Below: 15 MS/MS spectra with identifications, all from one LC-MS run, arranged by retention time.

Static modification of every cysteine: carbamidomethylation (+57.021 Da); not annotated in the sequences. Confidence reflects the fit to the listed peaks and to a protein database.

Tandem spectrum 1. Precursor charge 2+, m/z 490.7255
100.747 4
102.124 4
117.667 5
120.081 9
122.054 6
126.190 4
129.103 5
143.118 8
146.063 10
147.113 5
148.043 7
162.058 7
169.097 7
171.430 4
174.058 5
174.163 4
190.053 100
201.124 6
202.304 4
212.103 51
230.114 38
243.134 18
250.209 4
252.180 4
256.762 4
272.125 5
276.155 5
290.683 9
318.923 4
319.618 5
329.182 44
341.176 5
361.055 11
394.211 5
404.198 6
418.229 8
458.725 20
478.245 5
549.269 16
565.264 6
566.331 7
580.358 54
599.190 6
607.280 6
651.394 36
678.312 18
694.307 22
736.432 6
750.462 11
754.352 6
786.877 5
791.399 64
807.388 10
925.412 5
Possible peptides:
  [+42.0106]-M[+15.9949]IEMAAEK (95%)
  [+42.0106]-MIEM[+15.9949]AAEK (5%)
Precursor error: +1.0 ppm | Organism: Homo sapiens | Neutral mass: 979.436 Da
Ion assignments for the first candidate:
129.103  y1-H2O
147.113  y1
162.058  a1
190.053  b1
272.125  AAE internal
276.155  y2
329.182  y3-H2O
418.229  y4
458.725  p-CH4SO++
549.269  y5
678.312  y6
791.399  y7

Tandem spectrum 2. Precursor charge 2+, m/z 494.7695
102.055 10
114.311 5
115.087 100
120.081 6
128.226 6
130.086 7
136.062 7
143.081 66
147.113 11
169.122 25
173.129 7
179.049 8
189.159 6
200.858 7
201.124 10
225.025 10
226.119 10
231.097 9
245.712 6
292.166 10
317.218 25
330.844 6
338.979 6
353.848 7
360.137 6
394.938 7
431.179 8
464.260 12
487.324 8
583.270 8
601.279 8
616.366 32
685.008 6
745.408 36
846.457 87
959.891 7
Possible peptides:
  [+43.0058]-VTEEAVAVK (99%)
Precursor error: +0.8 ppm | Organism: Homo sapiens | Neutral mass: 987.524 Da
Ion assignments:
102.055  imm. E
115.087  a1
130.086  y1-NH3
143.081  b1
147.113  y1
226.119  b2-H2O
231.097  TE internal
317.218  y3
360.137  TEE internal
431.179  TEEA internal
487.324  y5
616.366  y6
745.408  y7
846.457  y8

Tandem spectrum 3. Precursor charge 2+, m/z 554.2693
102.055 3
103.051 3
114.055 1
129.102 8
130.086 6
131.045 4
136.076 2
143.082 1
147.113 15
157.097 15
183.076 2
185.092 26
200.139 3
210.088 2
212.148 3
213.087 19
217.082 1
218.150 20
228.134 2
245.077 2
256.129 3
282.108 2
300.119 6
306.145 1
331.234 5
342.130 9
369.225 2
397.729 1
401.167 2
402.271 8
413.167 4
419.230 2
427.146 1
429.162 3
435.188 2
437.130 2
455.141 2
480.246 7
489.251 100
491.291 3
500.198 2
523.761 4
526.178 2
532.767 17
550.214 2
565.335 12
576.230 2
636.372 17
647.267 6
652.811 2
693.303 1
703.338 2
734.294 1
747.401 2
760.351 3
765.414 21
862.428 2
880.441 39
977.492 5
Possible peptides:
  [+43.0058]-SPDEAYAIAK (99%)
Precursor error: -0.3 ppm | Organism: Homo sapiens | Neutral mass: 1106.524 Da
Ion assignments:
102.055  imm. E
103.051  a1
129.102  y1-H2O
130.086  y1-NH3
131.045  b1
136.076  imm. Y
147.113  y1
185.092  PD-CO internal
200.139  y2-H2O
210.088  b2-H2O
213.087  PD internal
217.082  DE-CO internal
218.150  y2
245.077  DE internal
306.145  AYA internal
331.234  y3
342.130  PDE internal
402.271  y4
413.167  PDEA internal
419.230  AYAI internal
435.188  EAYA internal
480.246  y9-H2O++
489.251  y9++
565.335  y5
576.230  PDEAY internal
636.372  y6
647.267  PDEAYA internal
747.401  y7-H2O
765.414  y7
862.428  y8-H2O
880.441  y8
977.492  y9

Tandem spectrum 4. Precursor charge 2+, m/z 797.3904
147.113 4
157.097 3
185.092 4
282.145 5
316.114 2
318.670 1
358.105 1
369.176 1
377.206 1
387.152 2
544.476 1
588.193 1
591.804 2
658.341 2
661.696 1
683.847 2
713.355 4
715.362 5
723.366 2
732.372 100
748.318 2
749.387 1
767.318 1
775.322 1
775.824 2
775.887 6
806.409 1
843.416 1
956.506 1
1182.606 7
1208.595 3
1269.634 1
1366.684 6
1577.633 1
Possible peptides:
  [+43.0058]-SPPSPELQGPPSTEK (99%)
Precursor error: -1.2 ppm | Organism: Homo sapiens | Neutral mass: 1592.766 Da
Ion assignments:
147.113  y1
157.097  PS-CO internal
185.092  PS internal
282.145  PPS internal
377.206  y3
591.804  y11++
658.341  y6
683.847  y13++
715.362  y7
723.366  y14-H2O++
732.372  y14++
843.416  y8
956.506  y9
1182.606  y11
1269.634  y12
1366.684  y13

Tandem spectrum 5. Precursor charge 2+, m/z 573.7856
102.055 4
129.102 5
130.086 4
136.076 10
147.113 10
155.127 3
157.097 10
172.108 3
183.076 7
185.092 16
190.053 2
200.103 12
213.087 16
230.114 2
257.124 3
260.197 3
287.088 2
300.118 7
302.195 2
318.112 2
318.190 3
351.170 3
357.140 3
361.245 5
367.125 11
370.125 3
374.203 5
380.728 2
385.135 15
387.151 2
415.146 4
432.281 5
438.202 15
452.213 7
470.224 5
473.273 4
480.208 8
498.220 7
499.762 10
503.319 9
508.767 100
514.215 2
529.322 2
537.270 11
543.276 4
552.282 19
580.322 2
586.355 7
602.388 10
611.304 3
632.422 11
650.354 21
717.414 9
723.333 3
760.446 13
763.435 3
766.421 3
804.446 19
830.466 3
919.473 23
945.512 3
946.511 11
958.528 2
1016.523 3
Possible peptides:
  [+43.0058]-SPDSDVAATLK (99%)
Precursor error: +0.2 ppm | Organism: Homo sapiens | Neutral mass: 1145.557 Da
Ion assignments:
129.102  y1-H2O
130.086  y1-NH3
147.113  y1
185.092  PD-CO internal
200.103  a2
213.087  PD internal
260.197  y2
300.118  PDS internal
361.245  y3
415.146  PDSD internal
432.281  y4
499.762  y10-H2O++
503.319  y5
508.767  y10++
514.215  PDSDV internal
602.388  y6
717.414  y7
804.446  y8
919.473  y9
1016.523  y10

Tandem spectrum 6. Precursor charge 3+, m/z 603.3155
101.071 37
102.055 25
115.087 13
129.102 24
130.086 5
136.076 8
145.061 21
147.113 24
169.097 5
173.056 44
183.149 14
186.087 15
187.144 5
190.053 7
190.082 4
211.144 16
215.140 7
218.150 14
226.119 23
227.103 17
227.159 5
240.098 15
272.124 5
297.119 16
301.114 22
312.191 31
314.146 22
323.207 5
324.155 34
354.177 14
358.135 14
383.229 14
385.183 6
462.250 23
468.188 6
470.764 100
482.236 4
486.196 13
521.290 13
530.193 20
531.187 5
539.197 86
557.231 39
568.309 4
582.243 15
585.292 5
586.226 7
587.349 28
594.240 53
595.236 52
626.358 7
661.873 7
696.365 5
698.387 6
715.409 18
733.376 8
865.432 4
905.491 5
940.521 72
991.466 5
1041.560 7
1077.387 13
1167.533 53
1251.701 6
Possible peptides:
  [+43.0058]-EQGQAPITPQQGQALAK (99%)
Precursor error: +1.2 ppm | Organism: Homo sapiens | Neutral mass: 1806.925 Da
Ion assignments:
101.071  imm. Q
102.055  imm. E
129.102  y1-H2O
130.086  y1-NH3
145.061  a1
147.113  y1
173.056  b1
218.150  y2
301.114  b2
312.191  PIT internal
314.146  QGQ internal
354.177  PQQ internal
358.135  b3
383.229  APIT internal
385.183  QGQA internal
462.250  y9-NH3++
468.188  b4-H2O
470.764  y9++
486.196  b4
521.290  y10++
557.231  b5
587.349  y6
626.358  y12++
661.873  y13++
698.387  y7-NH3
715.409  y7
940.521  y9
1041.560  y10
1251.701  y12

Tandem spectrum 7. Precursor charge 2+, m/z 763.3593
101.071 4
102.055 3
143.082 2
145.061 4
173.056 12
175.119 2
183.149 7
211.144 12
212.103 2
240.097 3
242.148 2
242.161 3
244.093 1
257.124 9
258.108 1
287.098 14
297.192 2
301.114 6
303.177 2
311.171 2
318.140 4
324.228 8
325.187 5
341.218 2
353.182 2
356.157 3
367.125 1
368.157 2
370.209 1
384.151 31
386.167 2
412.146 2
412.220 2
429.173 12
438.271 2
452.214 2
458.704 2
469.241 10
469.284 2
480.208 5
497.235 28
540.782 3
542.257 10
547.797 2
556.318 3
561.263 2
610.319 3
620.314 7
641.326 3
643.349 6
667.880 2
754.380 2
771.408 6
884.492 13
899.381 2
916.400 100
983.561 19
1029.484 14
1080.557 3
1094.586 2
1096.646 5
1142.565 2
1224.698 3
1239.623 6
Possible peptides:
  [+43.0058]-ENPLLPEEEEQR (99%)
Precursor error: -1.0 ppm | Organism: Homo sapiens | Neutral mass: 1524.704 Da
Ion assignments:
101.071  imm. Q
102.055  imm. E
145.061  a1
173.056  b1
175.119  y1
183.149  PL-CO internal
211.144  PL internal
212.103  NP internal
240.097  EQ-H2O internal
258.108  EQ internal
287.098  b2
303.177  y2
324.228  PLL internal
325.187  NPL internal
356.157  a3
367.125  b3-NH3
384.151  b3
438.271  NPLL internal
458.704  y7++
469.241  a4
480.208  b4-NH3
497.235  b4
561.263  y4
610.319  b5
620.314  y10++
899.381  y7-NH3
916.400  y7
1029.484  y8
1142.565  y9
1239.623  y10

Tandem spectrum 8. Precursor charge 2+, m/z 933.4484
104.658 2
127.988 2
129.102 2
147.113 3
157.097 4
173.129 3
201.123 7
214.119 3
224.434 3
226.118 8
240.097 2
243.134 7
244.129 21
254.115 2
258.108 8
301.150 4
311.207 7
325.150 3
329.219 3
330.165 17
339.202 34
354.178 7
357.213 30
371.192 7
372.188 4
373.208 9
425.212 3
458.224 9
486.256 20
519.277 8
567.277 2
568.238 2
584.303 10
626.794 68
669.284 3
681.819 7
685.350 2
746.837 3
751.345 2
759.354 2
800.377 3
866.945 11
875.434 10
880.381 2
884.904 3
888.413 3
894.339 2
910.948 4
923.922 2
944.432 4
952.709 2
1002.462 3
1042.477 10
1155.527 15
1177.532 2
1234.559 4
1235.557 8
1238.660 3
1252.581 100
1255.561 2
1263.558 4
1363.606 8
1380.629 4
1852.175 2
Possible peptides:
  [+43.0058]-ISLEQPPNGSDTPNPEK (99%)
Precursor error: +1.1 ppm | Organism: Homo sapiens | Neutral mass: 1864.882 Da
Ion assignments:
129.102  a1
147.113  y1
157.097  b1
173.129  SL-CO internal
201.123  SL internal
226.118  b2-H2O
240.097  EQ-H2O internal
243.134  LE internal
244.129  b2
258.108  EQ internal
329.219  a3
330.165  SLE internal
339.202  b3-H2O
357.213  b3
371.192  LEQ internal
373.208  y3
458.224  SLEQ internal
486.256  b4
567.277  y5-NH3
568.238  PPNGSD internal
584.303  y5
626.794  y12++
681.819  y13-H2O++
685.350  y6
746.837  y14-NH3++
800.377  y7
944.432  y9
1155.527  y11
1234.559  y12-H2O
1235.557  y12-NH3
1252.581  y12
1363.606  y13-NH3
1380.629  y13

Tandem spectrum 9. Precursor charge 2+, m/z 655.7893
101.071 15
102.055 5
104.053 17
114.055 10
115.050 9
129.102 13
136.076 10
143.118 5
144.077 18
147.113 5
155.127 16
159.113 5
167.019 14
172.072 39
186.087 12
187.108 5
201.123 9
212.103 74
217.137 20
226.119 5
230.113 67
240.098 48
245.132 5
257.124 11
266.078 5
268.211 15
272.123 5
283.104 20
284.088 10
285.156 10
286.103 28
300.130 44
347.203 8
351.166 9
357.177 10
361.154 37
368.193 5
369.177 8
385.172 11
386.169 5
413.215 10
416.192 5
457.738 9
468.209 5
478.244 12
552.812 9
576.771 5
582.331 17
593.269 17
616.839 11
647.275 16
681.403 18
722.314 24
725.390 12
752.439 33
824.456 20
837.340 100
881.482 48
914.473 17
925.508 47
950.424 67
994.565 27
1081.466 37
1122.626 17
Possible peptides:
  [+43.0058]-SVMIDEDMTAR (99%)
Precursor error: -0.1 ppm | Organism: Homo sapiens | Neutral mass: 1309.564 Da
Ion assignments:
102.055  imm. E
104.053  imm. M
212.103  b2-H2O
230.113  b2
347.203  y3
361.154  b3
478.244  y4
593.269  y5
647.275  p-NH3++
722.314  y6
837.340  y7
950.424  y8
1081.466  y9

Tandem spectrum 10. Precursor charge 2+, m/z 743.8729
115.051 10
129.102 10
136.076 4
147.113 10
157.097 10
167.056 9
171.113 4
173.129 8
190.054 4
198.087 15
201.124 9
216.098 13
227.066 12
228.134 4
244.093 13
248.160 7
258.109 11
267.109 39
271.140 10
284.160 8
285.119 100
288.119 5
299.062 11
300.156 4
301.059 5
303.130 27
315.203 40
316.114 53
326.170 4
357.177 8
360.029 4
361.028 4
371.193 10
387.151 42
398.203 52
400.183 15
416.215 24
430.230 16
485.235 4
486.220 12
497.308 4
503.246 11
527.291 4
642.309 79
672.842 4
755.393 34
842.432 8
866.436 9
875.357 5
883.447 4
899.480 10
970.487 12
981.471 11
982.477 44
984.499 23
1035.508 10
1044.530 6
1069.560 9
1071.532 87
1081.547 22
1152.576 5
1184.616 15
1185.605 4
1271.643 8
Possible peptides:
  [+43.0058]-ATSISTQLPDDPAK (99%)
Precursor error: +0.1 ppm | Organism: Homo sapiens | Neutral mass: 1485.731 Da
Ion assignments:
115.051  b1
129.102  y1-H2O
147.113  y1
198.087  b2-H2O
201.124  y2-NH3
216.098  b2
285.119  b3-H2O
303.130  b3
315.203  y3
326.170  LPD internal
398.203  b4-H2O
416.215  b4
430.230  y4
485.235  b5-H2O
503.246  b5
642.309  y6
755.393  y7
883.447  y8
984.499  y9
1071.532  y10
1184.616  y11
1271.643  y12

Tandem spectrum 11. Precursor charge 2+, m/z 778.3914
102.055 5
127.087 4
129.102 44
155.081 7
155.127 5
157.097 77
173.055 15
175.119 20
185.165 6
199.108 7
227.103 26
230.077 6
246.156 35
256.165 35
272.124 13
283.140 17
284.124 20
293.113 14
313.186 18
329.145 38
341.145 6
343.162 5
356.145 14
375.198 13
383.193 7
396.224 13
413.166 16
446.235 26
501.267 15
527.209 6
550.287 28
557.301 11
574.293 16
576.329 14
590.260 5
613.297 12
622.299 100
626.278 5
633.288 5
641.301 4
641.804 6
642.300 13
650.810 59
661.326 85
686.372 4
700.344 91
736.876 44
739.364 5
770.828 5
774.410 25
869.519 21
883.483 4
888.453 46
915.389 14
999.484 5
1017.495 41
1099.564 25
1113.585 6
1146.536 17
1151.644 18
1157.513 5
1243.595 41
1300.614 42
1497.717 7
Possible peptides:
  [+43.0058]-IVGPEENLSQAEAR (99%)
Precursor error: +2.9 ppm | Organism: Homo sapiens | Neutral mass: 1554.768 Da
Ion assignments:
102.055  imm. E
127.087  GP-CO internal
129.102  a1
155.081  GP internal
157.097  b1
175.119  y1
199.108  PE-CO internal
227.103  PE internal
246.156  y2
256.165  b2
272.124  AEA internal
284.124  GPE internal
313.186  b3
329.145  QAE internal
356.145  PEE internal
375.198  y3
383.193  VGPE internal
413.166  GPEE internal
446.235  y4
574.293  y5
613.297  y11-H2O++
622.299  y11++
641.804  y12-H2O++
642.300  y12-NH3++
650.810  y12++
661.326  y6
700.344  y13++
774.410  y7
888.453  y8
999.484  y9-H2O
1017.495  y9
1146.536  y10
1243.595  y11
1300.614  y12

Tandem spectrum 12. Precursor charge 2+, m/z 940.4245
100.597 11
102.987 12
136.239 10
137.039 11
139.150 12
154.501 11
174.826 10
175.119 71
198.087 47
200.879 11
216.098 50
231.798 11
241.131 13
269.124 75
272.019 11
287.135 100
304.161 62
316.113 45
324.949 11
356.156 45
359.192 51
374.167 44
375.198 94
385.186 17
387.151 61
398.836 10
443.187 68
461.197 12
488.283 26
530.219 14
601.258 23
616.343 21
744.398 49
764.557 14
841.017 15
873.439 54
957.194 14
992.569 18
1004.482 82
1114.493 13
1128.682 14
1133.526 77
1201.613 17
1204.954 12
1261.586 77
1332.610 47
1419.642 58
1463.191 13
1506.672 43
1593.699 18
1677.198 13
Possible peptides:
  [+43.0058]-ATASSSAQEMEQQLAER (99%)
Precursor error: -1.8 ppm | Organism: Homo sapiens | Neutral mass: 1878.834 Da
Ion assignments:
175.119  y1
198.087  b2-H2O
216.098  b2
269.124  b3-H2O
287.135  b3
304.161  y2
356.156  b4-H2O
374.167  b4
375.198  y3
443.187  b5-H2O
461.197  b5
488.283  y4
530.219  b6-H2O
601.258  b7-H2O
616.343  y5
744.398  y6
873.439  y7
1004.482  y8
1133.526  y9
1261.586  y10
1332.610  y11
1419.642  y12
1506.672  y13
1593.699  y14

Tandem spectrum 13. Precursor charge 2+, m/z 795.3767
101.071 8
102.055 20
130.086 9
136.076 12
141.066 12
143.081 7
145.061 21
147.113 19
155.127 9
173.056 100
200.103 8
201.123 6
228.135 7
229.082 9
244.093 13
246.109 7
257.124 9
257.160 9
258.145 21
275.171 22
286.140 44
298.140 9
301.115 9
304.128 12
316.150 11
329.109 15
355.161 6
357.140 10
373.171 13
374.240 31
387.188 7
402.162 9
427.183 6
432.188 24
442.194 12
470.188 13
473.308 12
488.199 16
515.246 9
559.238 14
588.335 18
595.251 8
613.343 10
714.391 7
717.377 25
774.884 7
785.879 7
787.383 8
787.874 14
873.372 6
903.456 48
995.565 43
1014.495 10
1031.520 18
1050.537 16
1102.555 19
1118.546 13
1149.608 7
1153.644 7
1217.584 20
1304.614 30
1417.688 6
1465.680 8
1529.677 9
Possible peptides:
  [+43.0058]-EISDAQWEDVVQK (99%)
Precursor error: +1.2 ppm | Organism: Homo sapiens | Neutral mass: 1588.739 Da
Ion assignments:
101.071  imm. Q
102.055  imm. E
130.086  y1-NH3
145.061  a1
147.113  y1
173.056  b1
200.103  AQ internal
201.123  IS internal
228.135  VQ internal
257.160  y2-H2O
258.145  a2
275.171  y2
286.140  b2
298.140  ISD-H2O internal
316.150  ISD internal
355.161  b3-H2O
373.171  b3
374.240  y3
387.188  ISDA internal
402.162  SDAQ internal
470.188  b4-H2O
473.308  y4
488.199  b4
559.238  b5
588.335  y5
717.377  y6
873.372  b7
903.456  y7
1014.495  y8-NH3
1031.520  y8
1102.555  y9
1217.584  y10
1304.614  y11
1417.688  y12

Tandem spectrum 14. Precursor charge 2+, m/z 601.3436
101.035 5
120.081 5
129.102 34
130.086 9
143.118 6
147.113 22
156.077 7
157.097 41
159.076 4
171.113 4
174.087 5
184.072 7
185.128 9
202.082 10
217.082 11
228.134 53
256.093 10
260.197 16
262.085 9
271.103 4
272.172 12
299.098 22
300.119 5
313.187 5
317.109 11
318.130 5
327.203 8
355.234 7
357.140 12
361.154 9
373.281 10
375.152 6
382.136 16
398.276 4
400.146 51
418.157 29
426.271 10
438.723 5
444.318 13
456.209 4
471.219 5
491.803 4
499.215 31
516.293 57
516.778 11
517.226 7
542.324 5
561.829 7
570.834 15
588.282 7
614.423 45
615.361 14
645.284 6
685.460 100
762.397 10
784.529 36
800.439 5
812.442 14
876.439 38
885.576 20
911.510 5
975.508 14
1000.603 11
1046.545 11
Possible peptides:
  [+43.0058]-GTDTVAGLALIK (99%)
Precursor error: +1.0 ppm | Organism: Homo sapiens | Neutral mass: 1200.673 Da
Ion assignments:
101.035  b1
129.102  y1-H2O
130.086  y1-NH3
143.118  VA-CO internal
147.113  y1
171.113  VA internal
174.087  a2
184.072  b2-H2O
185.128  LA internal
202.082  b2
217.082  TD internal
228.134  VAG internal
260.197  y2
299.098  b3-H2O
300.119  TDT-H2O internal
313.187  AGLA internal
317.109  b3
318.130  TDT internal
355.234  GLAL internal
373.281  y3
400.146  b4-H2O
418.157  b4
444.318  y4
491.803  y10-H2O++
499.215  b5-H2O
517.226  b5
542.324  y11-H2O++
614.423  y6
645.284  b7
685.460  y7
784.529  y8
885.576  y9
1000.603  y10

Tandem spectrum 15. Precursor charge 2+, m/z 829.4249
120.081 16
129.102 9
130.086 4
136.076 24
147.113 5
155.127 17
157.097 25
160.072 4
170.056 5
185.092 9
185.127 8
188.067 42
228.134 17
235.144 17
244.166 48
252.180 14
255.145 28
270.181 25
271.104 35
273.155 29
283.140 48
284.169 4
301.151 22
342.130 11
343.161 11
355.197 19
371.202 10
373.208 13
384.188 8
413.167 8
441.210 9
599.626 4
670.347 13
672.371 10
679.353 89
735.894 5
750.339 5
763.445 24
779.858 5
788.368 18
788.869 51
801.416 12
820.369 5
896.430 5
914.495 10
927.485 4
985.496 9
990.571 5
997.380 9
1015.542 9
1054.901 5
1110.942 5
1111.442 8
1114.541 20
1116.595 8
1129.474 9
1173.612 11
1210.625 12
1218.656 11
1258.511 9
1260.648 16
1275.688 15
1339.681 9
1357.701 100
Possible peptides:
  [+43.0058]-GSLPSGTTIEWLEPK (99%)
Precursor error: -0.4 ppm | Organism: Homo sapiens | Neutral mass: 1656.835 Da
Ion assignments:
129.102  y1-H2O
130.086  y1-NH3
147.113  y1
157.097  PS-CO internal
160.072  a2
170.056  b2-H2O
185.092  PS internal
188.067  b2
244.166  y2
273.155  a3
283.140  b3-H2O
301.151  b3
343.161  PSGT internal
355.197  y3-H2O
373.208  y3
670.347  y12-H2O++
672.371  y5
679.353  y12++
735.894  y13++
801.416  y6
914.495  y7
1015.542  y8
1116.595  y9
1173.612  y10
1260.648  y11
1339.681  y12-H2O
1357.701  y12

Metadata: The analysed material came from Homo sapiens. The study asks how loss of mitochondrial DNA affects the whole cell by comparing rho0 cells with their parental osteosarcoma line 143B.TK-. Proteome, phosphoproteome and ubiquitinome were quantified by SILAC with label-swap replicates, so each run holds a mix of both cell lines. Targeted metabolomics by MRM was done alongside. Experimental condition: material: cells; strain: 143B.TK- and its rho0 derivative (mixed); method: SILAC labelling, Q Exactive; silac mix: rho0 cells versus parental 143B.TK- cells. The digestion used trypsin. Peptides were fragmented with HCD.